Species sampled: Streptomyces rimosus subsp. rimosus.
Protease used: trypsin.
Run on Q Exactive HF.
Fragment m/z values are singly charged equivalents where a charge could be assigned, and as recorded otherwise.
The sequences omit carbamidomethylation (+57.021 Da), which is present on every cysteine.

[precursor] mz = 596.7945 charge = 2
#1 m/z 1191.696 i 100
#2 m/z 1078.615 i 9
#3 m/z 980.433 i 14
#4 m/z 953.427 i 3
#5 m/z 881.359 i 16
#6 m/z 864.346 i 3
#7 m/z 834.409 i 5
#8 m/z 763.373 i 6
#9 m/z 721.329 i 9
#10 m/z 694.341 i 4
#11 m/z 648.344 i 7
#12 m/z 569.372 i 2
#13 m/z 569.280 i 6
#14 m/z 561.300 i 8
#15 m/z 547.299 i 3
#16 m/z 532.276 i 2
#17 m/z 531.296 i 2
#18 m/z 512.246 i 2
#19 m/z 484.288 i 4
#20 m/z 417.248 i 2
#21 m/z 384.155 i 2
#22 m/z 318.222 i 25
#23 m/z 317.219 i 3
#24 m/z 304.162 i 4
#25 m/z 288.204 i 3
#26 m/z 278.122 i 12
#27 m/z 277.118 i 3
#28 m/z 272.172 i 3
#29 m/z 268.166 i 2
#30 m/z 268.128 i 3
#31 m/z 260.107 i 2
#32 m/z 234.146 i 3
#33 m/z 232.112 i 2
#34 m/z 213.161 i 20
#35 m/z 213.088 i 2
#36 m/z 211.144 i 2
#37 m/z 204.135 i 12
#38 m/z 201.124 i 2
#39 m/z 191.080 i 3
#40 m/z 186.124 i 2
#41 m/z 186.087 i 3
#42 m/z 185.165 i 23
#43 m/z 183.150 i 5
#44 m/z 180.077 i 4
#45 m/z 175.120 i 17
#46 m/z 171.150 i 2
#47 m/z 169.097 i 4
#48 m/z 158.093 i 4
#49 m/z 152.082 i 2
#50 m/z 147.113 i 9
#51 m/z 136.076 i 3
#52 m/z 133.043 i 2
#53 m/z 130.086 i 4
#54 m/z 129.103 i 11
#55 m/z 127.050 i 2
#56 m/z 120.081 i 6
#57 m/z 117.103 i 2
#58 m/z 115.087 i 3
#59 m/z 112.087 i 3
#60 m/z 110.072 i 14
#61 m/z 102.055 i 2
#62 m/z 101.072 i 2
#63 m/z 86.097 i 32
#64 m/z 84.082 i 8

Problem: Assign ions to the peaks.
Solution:
147.11: y1 +K
204.14: y2 +G
417.25: y5 +GGV
561.30: y7 +GS
721.33: y8 +C
881.36: y9 +C
980.43: y10 +V
213.16: b2 +IV
129.10: y1-H2O
130.09: y1-NH3
186.12: y2-H2O
185.17: a2
84.08: immonium K-NH3
86.10: immonium L/I
133.04: immonium C(cam)

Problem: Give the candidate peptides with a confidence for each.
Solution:
* IVVCCGSGGVGK [0.99]

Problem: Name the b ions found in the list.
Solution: b2.